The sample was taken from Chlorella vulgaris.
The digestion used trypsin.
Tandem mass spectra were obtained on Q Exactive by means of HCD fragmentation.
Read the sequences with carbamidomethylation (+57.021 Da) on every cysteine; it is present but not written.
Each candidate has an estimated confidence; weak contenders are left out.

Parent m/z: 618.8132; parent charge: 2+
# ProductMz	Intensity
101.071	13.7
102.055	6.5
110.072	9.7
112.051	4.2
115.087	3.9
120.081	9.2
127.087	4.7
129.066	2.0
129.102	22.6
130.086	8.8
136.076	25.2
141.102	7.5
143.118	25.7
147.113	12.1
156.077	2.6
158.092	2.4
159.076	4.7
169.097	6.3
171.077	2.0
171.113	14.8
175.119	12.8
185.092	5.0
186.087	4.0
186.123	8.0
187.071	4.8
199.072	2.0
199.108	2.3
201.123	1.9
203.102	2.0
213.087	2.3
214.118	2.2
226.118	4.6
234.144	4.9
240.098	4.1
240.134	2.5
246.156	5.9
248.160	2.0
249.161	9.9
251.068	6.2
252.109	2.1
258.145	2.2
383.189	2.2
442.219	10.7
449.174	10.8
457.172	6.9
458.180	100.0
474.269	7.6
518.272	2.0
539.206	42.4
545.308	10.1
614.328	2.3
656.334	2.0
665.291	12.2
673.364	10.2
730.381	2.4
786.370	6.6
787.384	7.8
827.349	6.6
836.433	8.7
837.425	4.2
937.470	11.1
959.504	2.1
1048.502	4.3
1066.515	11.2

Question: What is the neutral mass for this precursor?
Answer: Take the m/z, subtract 1.00728, multiply what remains by 2, and you get 1235.612 Da.

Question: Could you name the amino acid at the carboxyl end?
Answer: Arginine, symbol R.

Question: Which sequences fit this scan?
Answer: {"AVETYQAGLER": "very high, 99%"}

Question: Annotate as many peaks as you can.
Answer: y1 (175.12), y4 (474.27), y5 (545.31), y6 (673.36), y7 (836.43), y8 (937.47), y9 (1066.52), b2 (171.11), y1-NH3 (158.09), y6-NH3 (656.33), y9-H2O (1048.50), b4-H2O (383.19), a2 (143.12), imm Q (101.07), imm E (102.06), imm Y (136.08)

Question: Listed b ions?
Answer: b2.